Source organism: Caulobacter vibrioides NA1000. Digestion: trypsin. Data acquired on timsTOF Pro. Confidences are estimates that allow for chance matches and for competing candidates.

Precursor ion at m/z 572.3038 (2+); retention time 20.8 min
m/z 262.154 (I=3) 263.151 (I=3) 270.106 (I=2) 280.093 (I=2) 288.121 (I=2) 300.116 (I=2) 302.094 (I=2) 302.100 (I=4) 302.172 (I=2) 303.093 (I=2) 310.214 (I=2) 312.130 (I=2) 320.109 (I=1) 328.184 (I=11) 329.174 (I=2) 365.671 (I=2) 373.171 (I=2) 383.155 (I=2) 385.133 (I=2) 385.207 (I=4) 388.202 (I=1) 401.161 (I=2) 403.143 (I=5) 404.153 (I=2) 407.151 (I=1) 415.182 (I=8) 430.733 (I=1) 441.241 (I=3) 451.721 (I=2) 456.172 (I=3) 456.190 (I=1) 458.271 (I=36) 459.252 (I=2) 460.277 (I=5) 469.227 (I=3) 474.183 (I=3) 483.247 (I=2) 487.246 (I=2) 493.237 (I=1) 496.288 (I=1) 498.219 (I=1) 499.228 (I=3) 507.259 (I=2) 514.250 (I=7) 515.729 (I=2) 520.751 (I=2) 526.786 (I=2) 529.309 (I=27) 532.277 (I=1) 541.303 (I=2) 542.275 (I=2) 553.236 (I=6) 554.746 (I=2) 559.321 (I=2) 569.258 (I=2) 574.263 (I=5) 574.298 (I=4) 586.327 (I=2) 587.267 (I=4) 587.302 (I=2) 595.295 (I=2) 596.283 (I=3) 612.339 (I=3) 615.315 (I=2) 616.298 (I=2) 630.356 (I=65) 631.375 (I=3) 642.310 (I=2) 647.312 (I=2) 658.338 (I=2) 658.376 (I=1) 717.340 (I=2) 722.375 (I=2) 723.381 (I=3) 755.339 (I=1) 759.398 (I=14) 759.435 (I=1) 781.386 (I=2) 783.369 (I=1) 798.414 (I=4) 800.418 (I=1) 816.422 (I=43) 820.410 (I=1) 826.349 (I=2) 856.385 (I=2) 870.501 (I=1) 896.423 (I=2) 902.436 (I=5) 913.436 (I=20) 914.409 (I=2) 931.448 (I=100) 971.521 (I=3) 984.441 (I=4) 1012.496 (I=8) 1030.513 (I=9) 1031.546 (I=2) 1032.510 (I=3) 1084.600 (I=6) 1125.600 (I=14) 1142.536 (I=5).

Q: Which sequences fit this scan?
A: LVDGETAPVSR
How sure: high
Close rivals: none

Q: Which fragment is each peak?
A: y2 at 262.154, int. GET-H2O at 270.106, int. GET at 288.121, int. DGE at 302.100, b3 at 328.184, b4 at 385.207, int. DGET at 403.143, y4-NH3 at 441.241, y4 at 458.271, b5 at 514.250, y5 at 529.309, y6-H2O at 612.339, y6 at 630.356, y7 at 759.398, y8-H2O at 798.414, y8 at 816.422, y9-H2O at 913.436, y9 at 931.448, y10-H2O at 1012.496, y10 at 1030.513

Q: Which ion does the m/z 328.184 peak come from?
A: The signal at m/z 328.184 corresponds to b3, namely the first 3 residues (LVD), charge 1+.